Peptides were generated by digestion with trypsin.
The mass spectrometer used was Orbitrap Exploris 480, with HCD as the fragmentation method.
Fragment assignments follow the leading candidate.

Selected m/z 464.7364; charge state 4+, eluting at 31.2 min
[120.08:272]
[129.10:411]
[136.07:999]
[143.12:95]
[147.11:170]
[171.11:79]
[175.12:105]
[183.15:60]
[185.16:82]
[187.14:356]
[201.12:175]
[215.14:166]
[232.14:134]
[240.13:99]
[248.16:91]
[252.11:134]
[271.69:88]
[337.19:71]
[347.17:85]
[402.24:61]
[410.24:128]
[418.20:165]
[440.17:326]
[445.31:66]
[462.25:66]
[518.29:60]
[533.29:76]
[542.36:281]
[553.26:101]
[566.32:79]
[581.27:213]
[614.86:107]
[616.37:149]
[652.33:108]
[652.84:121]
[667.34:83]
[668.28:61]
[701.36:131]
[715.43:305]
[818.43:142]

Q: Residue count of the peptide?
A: Residues: 17.

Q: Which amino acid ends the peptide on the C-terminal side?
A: The residue is lysine (K).

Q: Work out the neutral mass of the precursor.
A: 1854.916 Da, where the mass equals 4 times (m/z − 1.00728).

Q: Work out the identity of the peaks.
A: y1-18 (129.10); y1 (147.11); y2 (248.16); b2 (252.11); b4 (440.17); y4 (462.25); y5 (533.29); b5 (553.26); y12^2+ (652.33); y12^2+ 13C (652.84); b6 (668.28); y8 (818.43)

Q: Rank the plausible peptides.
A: HNMGIDIEKGEVADVTK (very high, 99%)

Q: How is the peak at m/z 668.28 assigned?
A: The identity of the m/z 668.28 peak is b6: the first 6 residues (HNMGID), charge 1+.

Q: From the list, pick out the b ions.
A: b2, b4, b5 and b6.

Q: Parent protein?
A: T-complex protein 1 subunit beta (cct-2, P47207), residues 468 to 484.